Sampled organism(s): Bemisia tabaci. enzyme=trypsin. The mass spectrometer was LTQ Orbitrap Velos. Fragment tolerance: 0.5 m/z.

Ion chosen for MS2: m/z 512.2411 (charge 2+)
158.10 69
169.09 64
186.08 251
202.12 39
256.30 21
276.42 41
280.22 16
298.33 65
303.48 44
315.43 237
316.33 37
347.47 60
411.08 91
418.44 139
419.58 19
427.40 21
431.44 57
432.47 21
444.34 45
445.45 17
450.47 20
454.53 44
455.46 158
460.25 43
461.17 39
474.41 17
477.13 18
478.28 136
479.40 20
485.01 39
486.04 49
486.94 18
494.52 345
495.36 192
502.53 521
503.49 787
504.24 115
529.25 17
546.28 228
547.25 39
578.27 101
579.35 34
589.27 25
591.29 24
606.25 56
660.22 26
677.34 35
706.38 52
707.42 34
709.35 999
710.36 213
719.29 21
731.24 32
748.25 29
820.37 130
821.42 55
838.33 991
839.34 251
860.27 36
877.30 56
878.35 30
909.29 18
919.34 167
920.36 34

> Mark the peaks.
418.44: y4 | 546.28: y5 | 709.35: y6 | 838.33: y7 | 455.46: y8^2+ | 186.08: b2 | 478.28: b4 | 606.25: b5 | 677.34: b6 | 748.25: b7 | 877.30: b8 | 820.37: y7-H2O | 169.09: b2-NH3 | 460.25: b4-H2O | 589.27: b5-NH3 | 660.22: b6-NH3 | 731.24: b7-NH3 | 860.27: b8-NH3 | 158.10: a2 | 578.27: a5 | 503.49: prec-H2O^2+ | 419.58: y4 iso1 | 479.40: b4 iso1 | 547.25: y5 iso1 | 710.36: y6 iso1 | 839.34: y7 iso1 | 878.35: b8 iso1

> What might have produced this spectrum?
NAEYQAAEK
Certainty: confident

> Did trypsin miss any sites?
It has none.

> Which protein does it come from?
Uncharacterized protein (BEMITA_LOCUS10392, A0A9P0F6H8), residues 76 to 84.

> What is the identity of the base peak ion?
Identity of m/z 709.35: y6 - the last 6 residues (YQAAEK), charge 1+.